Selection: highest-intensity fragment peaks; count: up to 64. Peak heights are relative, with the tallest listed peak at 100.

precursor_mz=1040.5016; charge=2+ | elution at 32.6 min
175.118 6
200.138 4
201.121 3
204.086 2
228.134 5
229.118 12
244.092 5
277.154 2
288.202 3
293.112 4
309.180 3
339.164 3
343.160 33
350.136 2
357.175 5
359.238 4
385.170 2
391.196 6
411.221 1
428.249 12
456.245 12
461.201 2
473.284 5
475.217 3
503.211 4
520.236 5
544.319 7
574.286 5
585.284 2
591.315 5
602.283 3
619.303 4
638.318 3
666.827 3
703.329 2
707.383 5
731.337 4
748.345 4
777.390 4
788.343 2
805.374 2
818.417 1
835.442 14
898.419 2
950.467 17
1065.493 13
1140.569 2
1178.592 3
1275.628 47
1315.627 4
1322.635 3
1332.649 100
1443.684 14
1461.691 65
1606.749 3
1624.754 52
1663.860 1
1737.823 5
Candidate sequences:
1. VENLYEGPLDDQYANAIR (prob. 99%)
Modifications: none | Calculated mass: 2078.9909 Da | Mass error: -1.1 ppm | Bond coverage: 15 of 17 | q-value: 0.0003 | Taxon: Arabidopsis thaliana | Residues the ladder does not order: V1-E2, P8-L9
Explained peaks: 1332.649 [y12], 1461.691 [y13], 1624.754 [y14], 1275.628 [y11], 343.160 [b3], 950.467 [y8], 835.442 [y7], 1443.684 [y13-H2O], 1065.493 [y9], 428.249 [a4], 229.118 [b2], 456.245 [b4], 544.319 [y5], 391.196 [int. NLY], 175.118 [y1], 1737.823 [y15], 473.284 [y4], 357.175 [int. ENL], 707.383 [y6], 228.134 [int. NL], 520.236 [int. ENLY], 591.315 [a5], 244.092 [int. EN], 619.303 [b5], 200.138 [int. NL-CO], 1315.627 [y12-NH3], 748.345 [b6], 293.112 [int. YE], 359.238 [y3], 666.827 [y12++], 339.164 [int. ENL-H2O], 638.318 [y11++], 602.283 [b5-NH3], 288.202 [y2], 1606.749 [y14-H2O], 201.121 [a2], 277.154 [int. LY], 805.374 [b7], 788.343 [b7-NH3], 350.136 [int. YEG], 818.417 [y7-NH3]

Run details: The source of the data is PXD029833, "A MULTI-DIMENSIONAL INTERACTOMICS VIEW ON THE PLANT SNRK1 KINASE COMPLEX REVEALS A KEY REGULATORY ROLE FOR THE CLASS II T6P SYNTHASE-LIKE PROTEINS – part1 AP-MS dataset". The sample was obtained from Arabidopsis thaliana. Enzymatic digestion was performed using trypsin.